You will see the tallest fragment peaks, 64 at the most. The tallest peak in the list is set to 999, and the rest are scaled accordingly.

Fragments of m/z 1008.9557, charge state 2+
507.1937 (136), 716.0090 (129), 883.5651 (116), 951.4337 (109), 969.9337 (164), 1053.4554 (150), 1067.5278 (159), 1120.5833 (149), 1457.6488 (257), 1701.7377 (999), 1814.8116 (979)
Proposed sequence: NNAGYPHNVVFDEDEIPS, uncertain, 50%; else another sequence or form, uncertain, 50%
Precursor neutral mass: 2015.897 Da
Marked peaks: 1701.7377: b15, 1814.8116: b16, 1457.6488: b13

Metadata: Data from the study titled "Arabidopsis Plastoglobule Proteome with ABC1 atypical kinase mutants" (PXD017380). Derived from Arabidopsis thaliana. The sample: strain: Col-0; time: 2.5 weeks growth; medium: soil, 16 hour photoperiod. Proteolysis: trypsin. Instrument: Q Exactive.